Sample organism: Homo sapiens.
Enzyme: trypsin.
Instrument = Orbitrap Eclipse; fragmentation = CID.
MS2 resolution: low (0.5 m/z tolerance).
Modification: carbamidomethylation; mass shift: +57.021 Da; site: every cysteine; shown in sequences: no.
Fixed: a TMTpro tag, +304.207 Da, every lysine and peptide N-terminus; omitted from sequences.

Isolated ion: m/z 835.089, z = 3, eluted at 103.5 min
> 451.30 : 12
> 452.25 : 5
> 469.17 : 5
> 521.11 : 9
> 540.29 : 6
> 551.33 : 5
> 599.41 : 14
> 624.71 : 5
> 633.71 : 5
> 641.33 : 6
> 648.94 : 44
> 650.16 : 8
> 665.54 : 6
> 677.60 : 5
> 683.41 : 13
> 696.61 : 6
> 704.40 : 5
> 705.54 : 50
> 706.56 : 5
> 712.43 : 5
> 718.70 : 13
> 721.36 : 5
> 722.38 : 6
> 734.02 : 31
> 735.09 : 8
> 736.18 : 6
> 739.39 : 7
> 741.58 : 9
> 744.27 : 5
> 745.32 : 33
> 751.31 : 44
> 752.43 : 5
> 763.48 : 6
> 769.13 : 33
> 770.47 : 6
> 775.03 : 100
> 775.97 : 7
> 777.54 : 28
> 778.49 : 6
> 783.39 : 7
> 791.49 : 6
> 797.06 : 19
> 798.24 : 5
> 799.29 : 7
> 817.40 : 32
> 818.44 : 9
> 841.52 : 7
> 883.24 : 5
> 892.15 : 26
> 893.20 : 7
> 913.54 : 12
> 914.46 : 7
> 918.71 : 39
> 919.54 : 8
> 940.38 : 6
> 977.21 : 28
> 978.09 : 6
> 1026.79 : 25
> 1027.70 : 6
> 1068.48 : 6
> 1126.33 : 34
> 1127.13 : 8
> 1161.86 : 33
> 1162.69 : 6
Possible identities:
1. DDYELQEVIGSGATAVVQAAY - 0.90
Calculated monoisotopic mass: 2502.2451 Da
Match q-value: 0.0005
Source protein: Serine/threonine-protein kinase OSR1 (OXSR1, O95747)
Protein positions: 15-35
Species: Homo sapiens
Precursor neutral mass: 2502.245 Da
Termini: one end was not made by the enzyme
Order not shown by the fragments: D1-L5, G12-T14, A15-V16, Q18-A19
Explained peaks:
ion	m/z
y5	551.33
b7++	599.41
b8++	648.94
y7-NH3	704.40
b9++	705.54
y7	721.36
b10++	734.02
b11++	777.54
b12-H2O++	797.06
b14++	892.15
b15-H2O++	918.71
b5	940.38
b16++	977.21
b17++	1026.79
b6	1068.48
b19++	1126.33
b20++	1161.86